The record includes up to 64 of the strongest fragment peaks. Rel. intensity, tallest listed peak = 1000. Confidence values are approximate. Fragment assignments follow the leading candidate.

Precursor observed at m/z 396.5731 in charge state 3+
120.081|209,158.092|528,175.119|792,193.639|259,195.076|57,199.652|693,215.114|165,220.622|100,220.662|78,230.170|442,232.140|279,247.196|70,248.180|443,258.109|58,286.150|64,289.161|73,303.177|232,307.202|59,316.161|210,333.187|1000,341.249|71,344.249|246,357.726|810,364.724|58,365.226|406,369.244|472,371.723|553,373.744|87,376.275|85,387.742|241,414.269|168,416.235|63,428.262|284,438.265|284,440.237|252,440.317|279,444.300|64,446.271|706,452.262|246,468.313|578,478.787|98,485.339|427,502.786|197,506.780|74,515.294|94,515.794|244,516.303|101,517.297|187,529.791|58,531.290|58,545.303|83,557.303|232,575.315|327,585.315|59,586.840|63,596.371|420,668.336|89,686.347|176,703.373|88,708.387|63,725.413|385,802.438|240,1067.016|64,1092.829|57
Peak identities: {"158.092": "y1-NH3", "175.119": "y1", "193.639": "b1 2+", "215.114": "y2-NH3", "230.170": "cleaved tag", "232.140": "y2", "258.109": "internal-QE", "307.202": "b3 2+", "316.161": "y3-NH3", "333.187": "y3", "371.723": "b4 2+", "428.262": "b5 2+", "446.271": "y4", "468.313": "b2-NH3", "478.787": "b6 2+", "485.339": "b2", "557.303": "y5-H2O", "575.315": "y5", "596.371": "b3-NH3", "686.347": "y6-NH3", "703.373": "y6", "725.413": "b4-NH3", "802.438": "y7"}
Candidate peptides: {"(tmt)-RVQELTGR": "confident"}
Modified residues: a TMT 6/10/11-plex tag on the N-terminus; Chemical formula: C47[13C]4H91N16[15N]O15; Monoisotopic mass: 1186.6985 Da; Share of listed intensity explained: 53%; Backbone bonds with an ion: 7 of 7; Species: Homo sapiens; Measured neutral mass: 1186.697 Da

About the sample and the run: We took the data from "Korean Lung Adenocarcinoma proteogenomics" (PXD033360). Sampled organism(s): Homo sapiens. The sample: material: lung tissue; clinical group: never-smoker lung adenocarcinoma without EGFR or ALK alteration; extract: tryptic peptides, high-pH reversed-phase fraction, global proteome; fraction: 13. Proteins were proteolysed with trypsin. Acquired on Q Exactive with HCD.